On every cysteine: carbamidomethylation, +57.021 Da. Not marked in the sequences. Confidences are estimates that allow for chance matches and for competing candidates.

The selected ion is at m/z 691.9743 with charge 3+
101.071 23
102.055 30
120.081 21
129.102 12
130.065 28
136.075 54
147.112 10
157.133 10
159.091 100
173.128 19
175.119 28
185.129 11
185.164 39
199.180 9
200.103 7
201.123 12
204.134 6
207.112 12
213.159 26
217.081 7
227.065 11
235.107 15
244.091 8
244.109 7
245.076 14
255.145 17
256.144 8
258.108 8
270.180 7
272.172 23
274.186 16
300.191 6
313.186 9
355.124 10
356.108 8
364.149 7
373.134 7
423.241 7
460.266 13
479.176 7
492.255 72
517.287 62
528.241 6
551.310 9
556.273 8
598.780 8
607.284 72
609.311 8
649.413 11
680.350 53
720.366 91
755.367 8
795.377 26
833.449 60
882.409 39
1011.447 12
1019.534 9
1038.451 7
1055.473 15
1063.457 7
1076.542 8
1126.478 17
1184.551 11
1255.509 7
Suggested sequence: IVSFEDQEDESDYGWVR
Estimated confidence: very high
Not ruled out: none found
Monoisotopic mass: 2072.8963 Da
Intensity explained: 53%
Bonds covered: 11 of 16
Observed mass: 2072.901 Da
Matched peaks: 101.071 [imm(Q)], 102.055 [imm(E)], 120.081 [imm(F)], 136.075 [imm(Y)], 159.091 [imm(W)], 175.119 [y(1)], 185.164 [a(2)], 207.112 [internal-SF-CO], 213.159 [b(2)], 217.081 [internal-ES], 227.065 [internal-ED-H2O], 235.107 [internal-SF], 244.091 [internal-DQ], 244.109 [internal-GW], 245.076 [internal-ED], 258.108 [internal-QE], 274.186 [y(2)], 300.191 [b(3)], 355.124 [internal-EDQ-H2O], 364.149 [internal-SFE], 373.134 [internal-EDQ], 460.266 [y(3)], 479.176 [internal-SFED], 517.287 [y(4)], 680.350 [y(5)], 795.377 [y(6)], 882.409 [y(7)], 1011.447 [y(8)], 1063.457 [b(9)], 1126.478 [y(9)]

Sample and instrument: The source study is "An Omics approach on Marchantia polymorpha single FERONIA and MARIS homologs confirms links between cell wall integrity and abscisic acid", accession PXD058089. Sample: Marchantia polymorpha. Recorded for this sample: run type: fraction series; material: thallus with rhizoids; pooled conditions: Tak-1, Tak-2, Mpfer-1, Mpmri-1; extract: strong cation exchange fractionation; fraction: SCX fraction 5. Digestion was done with trypsin. Instrument = Q Exactive Plus; fragmentation = HCD.